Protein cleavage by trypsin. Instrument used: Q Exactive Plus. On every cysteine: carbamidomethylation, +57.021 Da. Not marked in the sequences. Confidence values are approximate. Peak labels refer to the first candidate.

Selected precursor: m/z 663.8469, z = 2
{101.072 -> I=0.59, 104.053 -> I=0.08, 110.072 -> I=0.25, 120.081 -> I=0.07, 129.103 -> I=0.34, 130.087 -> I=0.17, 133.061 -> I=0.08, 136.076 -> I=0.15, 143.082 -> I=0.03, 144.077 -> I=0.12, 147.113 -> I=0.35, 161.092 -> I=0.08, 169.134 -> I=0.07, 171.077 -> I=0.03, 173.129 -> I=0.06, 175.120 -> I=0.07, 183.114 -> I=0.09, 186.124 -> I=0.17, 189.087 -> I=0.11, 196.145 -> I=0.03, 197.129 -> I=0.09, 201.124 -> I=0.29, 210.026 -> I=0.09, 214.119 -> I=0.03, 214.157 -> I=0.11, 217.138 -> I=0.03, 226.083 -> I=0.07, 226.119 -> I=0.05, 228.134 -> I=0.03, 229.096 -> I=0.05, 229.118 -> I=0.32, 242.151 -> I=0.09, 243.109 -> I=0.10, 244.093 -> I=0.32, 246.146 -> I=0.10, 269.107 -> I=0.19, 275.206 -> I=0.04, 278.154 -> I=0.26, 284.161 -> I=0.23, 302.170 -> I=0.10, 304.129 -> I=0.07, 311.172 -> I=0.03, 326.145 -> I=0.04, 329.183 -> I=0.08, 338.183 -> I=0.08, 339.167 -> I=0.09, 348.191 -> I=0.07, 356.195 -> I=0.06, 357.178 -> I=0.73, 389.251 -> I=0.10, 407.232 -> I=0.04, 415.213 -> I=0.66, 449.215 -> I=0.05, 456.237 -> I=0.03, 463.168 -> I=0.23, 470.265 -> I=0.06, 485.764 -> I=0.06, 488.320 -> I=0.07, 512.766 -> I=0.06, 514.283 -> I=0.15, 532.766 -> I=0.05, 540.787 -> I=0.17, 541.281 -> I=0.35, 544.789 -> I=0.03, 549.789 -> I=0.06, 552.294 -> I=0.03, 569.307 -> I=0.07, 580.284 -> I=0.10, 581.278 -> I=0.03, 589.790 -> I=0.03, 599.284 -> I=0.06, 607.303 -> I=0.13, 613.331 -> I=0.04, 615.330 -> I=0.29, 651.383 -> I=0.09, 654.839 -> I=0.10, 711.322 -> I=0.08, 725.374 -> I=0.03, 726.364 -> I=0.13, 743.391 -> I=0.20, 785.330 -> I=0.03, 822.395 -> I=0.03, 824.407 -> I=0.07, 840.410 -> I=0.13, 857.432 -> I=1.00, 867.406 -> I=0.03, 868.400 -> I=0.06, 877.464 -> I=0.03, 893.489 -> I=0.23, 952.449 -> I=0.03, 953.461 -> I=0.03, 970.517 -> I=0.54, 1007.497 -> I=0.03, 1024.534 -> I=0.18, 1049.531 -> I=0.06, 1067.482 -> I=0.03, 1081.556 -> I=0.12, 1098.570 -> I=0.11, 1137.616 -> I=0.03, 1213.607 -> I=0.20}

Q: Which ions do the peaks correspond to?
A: y1 = 147.11; y2 = 278.15; y3 = 415.21; y4 = 514.28; y5 = 615.33; y6 = 743.39; y7 = 857.43; y8 = 970.52; y8^2+ = 485.76; y9 = 1098.57; y9^2+ = 549.79; y10 = 1213.61; y10^2+ = 607.30; b2 = 229.12; b3 = 357.18; b4 = 470.27; b9 = 1049.53; y1-18 = 129.10; y1-17 = 130.09; y6-18 = 725.37; y6-17 = 726.36; y7-17 = 840.41; y9-17 = 1081.56; y9-18^2+ = 540.79; y9-17^2+ = 541.28; b3-18 = 339.17; a2 = 201.12; a3 = 329.18; precursor-18^2+ = 654.84; internal-QI-28 = 214.16; internal-IN = 228.13; internal-QI = 242.15; internal-NQ = 243.11; internal-DQ = 244.09; internal-HM = 269.11; internal-TVH = 338.18; internal-QIN = 356.20; immonium Q = 101.07; immonium M = 104.05; immonium H = 110.07

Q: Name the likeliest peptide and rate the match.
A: IDQINQTVHMK (prob. 0.99)

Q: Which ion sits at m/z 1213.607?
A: At m/z 1213.607: y10, corresponding to the last 10 residues (DQINQTVHMK), charge 1+.